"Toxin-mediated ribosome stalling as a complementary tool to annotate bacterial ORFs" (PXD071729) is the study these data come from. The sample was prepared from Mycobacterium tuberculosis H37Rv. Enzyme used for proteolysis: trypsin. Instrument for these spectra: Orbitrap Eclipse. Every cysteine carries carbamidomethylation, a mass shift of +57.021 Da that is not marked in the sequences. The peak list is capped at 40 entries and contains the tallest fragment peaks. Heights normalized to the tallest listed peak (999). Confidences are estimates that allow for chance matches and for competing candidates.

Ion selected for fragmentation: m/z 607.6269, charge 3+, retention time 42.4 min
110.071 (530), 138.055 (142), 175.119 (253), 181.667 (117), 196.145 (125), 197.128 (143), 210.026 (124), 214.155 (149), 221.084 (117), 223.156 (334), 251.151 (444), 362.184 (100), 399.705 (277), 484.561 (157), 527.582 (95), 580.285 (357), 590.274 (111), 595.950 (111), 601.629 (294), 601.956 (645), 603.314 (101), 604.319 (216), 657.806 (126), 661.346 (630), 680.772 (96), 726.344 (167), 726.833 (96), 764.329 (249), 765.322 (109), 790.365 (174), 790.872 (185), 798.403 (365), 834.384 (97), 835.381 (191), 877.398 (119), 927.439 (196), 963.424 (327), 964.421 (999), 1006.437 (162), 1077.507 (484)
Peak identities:
m/z 110.071: immonium H
m/z 175.119: y1
m/z 214.155: a2
m/z 399.705: y7²⁺
m/z 601.629: precursor-H2O³⁺
m/z 601.956: precursor-NH3³⁺
m/z 604.319: y5
m/z 657.806: y11²⁺
m/z 661.346: y6
m/z 680.772: b12-NH3²⁺
m/z 726.344: y12²⁺
m/z 790.365: y14²⁺
m/z 790.872: y14²⁺ isotope
m/z 798.403: y7
m/z 877.398: b8-NH3
m/z 927.439: y8
m/z 1006.437: b9-NH3
ID: QLGAHCNIEHGCVVAR
Probability correct: 99%
Competing matches: none
Chemical formula: C74H121N27O23S2 | Monoisotopic mass: 1819.8570 Da | Mass error: +1.0 ppm | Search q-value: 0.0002 | Measured neutral mass: 1819.859 Da | Order not shown by the fragments: Q1-L2, G3-A4, C6-I8, C12-A15